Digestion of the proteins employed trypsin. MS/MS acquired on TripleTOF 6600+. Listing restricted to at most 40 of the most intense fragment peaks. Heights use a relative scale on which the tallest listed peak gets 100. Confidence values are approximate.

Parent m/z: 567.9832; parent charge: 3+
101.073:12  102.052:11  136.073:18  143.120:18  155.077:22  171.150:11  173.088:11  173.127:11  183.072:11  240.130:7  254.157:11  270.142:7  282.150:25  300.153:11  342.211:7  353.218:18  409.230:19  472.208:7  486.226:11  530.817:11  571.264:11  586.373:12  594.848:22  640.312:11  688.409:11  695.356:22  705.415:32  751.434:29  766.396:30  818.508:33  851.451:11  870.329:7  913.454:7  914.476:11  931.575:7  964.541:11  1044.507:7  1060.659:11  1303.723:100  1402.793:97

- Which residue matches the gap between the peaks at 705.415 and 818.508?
  A gap of 113.093 fits leucine or isoleucine (L/I), residue mass 113.084.

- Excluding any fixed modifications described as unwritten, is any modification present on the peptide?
  The answer is no.

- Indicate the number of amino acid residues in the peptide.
  Residues: 15.

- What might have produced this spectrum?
  - EAVVDQELLSTITKR | 99%

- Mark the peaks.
  705.42 [y6]; 353.22 [y6++]; 818.51 [y7]; 530.82 [y9++]; 594.85 [y10++]; 1303.72 [y11]; 1402.79 [y12]; 751.43 [y13++]; 300.15 [b3]; 688.41 [y6-NH3]; 282.15 [b3-H2O]

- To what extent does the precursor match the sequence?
  Using the theoretical m/z of 567.9842, one obtains an error of -1.8 ppm.

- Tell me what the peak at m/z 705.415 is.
  Peak m/z 705.415 -> y6: the last 6 residues (STITKR), charge 1+.

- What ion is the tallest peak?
  Assignment for m/z 1303.723: y11, i.e. the last 11 residues (DQELLSTITKR), charge 1+.